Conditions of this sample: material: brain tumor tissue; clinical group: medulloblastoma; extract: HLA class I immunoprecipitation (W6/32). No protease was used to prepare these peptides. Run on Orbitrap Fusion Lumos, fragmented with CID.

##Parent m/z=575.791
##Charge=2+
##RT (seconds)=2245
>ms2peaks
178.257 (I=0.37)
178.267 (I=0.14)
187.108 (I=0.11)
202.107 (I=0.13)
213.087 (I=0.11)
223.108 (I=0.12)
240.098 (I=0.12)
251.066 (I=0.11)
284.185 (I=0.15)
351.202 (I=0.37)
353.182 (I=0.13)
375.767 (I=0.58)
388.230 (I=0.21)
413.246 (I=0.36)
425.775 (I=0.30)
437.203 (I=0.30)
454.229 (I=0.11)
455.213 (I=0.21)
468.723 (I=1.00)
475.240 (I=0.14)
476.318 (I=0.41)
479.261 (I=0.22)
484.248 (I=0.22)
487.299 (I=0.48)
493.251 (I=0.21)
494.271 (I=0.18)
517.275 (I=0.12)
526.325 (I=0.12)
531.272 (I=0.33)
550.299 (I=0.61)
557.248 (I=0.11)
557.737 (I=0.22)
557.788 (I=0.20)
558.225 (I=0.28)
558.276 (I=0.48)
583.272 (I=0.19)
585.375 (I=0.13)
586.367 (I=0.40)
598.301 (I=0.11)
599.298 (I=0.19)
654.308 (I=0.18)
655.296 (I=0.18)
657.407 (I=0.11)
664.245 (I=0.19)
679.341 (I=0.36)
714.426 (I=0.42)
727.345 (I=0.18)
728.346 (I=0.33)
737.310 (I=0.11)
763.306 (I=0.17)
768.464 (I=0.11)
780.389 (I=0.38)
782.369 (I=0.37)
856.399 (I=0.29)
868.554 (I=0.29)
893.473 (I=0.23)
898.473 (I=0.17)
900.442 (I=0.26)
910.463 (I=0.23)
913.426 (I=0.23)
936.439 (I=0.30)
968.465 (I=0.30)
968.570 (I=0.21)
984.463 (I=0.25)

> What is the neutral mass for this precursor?
1149.567 Da. Working: subtract the proton mass 1.00728 from the m/z, then multiply by 2.

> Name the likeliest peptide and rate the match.
QELTEAQKGF 99%

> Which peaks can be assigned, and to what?
223.108 is y2, 240.098 is b2-18, 351.202 is y3, 353.182 is b3-18, 454.229 is b4-18, 455.213 is b4-17, 479.261 is y4, 484.248 is b9-18^2, 493.251 is b9^2, 550.299 is y5, 583.272 is b5-18, 654.308 is b6-18, 655.296 is b6-17, 679.341 is y6, 780.389 is y7, 782.369 is b7-18, 893.473 is y8, 910.463 is b8-18, 968.465 is b9-17

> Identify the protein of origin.
Bone marrow stromal antigen 2 (BST2, Q10589), residues 72 to 81.

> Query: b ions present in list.
b9.